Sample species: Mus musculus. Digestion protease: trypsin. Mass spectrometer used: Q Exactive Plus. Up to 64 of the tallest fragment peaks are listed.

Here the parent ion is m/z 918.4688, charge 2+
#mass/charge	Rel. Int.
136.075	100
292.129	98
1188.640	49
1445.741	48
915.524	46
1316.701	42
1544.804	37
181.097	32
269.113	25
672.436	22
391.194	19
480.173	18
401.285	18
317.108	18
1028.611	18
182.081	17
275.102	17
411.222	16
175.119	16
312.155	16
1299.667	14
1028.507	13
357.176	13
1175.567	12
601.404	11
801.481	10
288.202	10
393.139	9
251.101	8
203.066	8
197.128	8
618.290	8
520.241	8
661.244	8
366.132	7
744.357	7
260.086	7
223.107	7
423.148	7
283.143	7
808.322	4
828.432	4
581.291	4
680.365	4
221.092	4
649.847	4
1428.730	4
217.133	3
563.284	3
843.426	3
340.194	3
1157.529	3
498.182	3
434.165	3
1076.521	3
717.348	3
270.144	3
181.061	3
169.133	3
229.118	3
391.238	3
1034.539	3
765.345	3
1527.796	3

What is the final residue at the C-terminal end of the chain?
That is arginine (R).

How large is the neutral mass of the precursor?
Mass (neutral) 1834.923 Da, computed as (m/z − 1.00728) × 2.

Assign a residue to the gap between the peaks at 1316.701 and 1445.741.
The match is glutamate (E): gap 129.040, residue mass 129.043.

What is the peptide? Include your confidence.
1. YQVEQC(cam)INEASIIIR (prob. 0.99)

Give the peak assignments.
136.08 (imm(Y)) | 175.12 (y1) | 229.12 (internal-VE) | 275.10 (b2-NH3) | 288.20 (y2) | 292.13 (b2) | 357.18 (internal-QVE) | 391.19 (b3) | 401.29 (y3) | 520.24 (b4) | 601.40 (y5) | 649.85 (y11-H2O(2+)) | 672.44 (y6) | 801.48 (y7) | 808.32 (b6) | 828.43 (y14-NH3(2+)) | 915.52 (y8) | 1028.61 (y9) | 1188.64 (y10) | 1299.67 (y11-NH3) | 1316.70 (y11) | 1428.73 (y12-NH3) | 1445.74 (y12) | 1527.80 (y13-NH3) | 1544.80 (y13)

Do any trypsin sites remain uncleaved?
It has none.

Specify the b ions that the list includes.
b2, b3, b4 and b6.